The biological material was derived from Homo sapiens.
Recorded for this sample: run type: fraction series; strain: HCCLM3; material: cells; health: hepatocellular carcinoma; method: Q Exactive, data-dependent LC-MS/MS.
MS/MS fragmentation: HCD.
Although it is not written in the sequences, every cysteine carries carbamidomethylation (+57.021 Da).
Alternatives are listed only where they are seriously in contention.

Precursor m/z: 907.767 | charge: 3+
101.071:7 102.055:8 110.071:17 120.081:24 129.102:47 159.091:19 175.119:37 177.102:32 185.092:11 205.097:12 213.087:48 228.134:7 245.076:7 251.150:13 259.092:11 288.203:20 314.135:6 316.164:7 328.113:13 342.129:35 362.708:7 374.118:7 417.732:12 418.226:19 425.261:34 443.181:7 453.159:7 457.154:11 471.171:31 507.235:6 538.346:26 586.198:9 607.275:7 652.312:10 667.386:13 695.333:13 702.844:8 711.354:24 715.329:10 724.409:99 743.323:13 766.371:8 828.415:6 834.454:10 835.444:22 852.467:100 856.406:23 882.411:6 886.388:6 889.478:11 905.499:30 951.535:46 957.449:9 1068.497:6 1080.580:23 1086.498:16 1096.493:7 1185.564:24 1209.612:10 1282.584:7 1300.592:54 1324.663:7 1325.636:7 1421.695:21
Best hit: GFSGWAHLTEVDPDEEVQGEIHLR
Certainty: 99%
PTMs: none; Intensity explained: 84%; Cleavages seen: 17 of 23; Measured neutral mass: 2720.279 Da
Peak assignments:
101.07 → immonium Q
102.06 → immonium E
110.07 → immonium H
120.08 → immonium F
159.09 → immonium W
175.12 → y1
177.10 → a2
185.09 → internal DP-CO
205.10 → b2
213.09 → internal DP
228.13 → internal VQ
245.08 → internal DE
251.15 → internal HL
259.09 → internal EE
288.20 → y2
328.11 → internal DPD
342.13 → internal PDE
362.71 → y6^2
374.12 → internal DEE
417.73 → y7-H2O^2
418.23 → y7-NH3^2
425.26 → y3
457.15 → internal DPDE
471.17 → internal PDEE
538.35 → y4
667.39 → y5
702.84 → y12-NH3^2
711.35 → y12^2
715.33 → a7
724.41 → y6
743.32 → b7
828.42 → a8
834.45 → y7-H2O
835.44 → y7-NH3
852.47 → y7
856.41 → b8
951.54 → y8
957.45 → b9
1068.50 → b10-H2O
1080.58 → y9
1086.50 → b10
1185.56 → b11
1209.61 → y10
1282.58 → b12-H2O
1300.59 → b12
1421.70 → y12